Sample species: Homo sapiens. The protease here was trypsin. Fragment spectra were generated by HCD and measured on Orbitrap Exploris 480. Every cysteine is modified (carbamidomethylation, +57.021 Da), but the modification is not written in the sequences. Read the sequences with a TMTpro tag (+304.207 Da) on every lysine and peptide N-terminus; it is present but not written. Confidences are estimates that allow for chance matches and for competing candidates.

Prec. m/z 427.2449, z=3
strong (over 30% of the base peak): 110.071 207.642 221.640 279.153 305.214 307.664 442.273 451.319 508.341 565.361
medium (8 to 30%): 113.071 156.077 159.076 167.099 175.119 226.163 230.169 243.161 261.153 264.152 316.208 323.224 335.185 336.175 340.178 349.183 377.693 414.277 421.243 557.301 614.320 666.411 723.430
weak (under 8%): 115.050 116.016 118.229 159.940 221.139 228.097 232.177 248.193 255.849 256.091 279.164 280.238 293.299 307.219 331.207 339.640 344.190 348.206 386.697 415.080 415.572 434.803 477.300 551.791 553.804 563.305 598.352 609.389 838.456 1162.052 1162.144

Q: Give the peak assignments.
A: 451.319 y(1) +K, 226.163 y(1)++, 508.341 y(2) +G, 565.361 y(3) +G, 666.411 y(4) +T, 723.430 y(5) +G, 838.456 y(6) +N(+0.98), 442.273 b(1) +H, 221.640 b(1)++, 557.301 b(2) +N(+0.98), 279.153 b(2)++, 614.320 b(3) +G, 307.664 b(3)++, 386.697 b(5)++ +TG, 349.183 b(4)-H2O++, 377.693 b(5)-H2O++, 414.277 a(1), 421.243 precursor-H2O+++, 115.050 int(GG), 159.076 int(GT), 110.071 imm. H, 305.214 intact tag

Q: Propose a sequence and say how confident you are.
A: HN(+0.98)GTGGK
Est. probability: 99%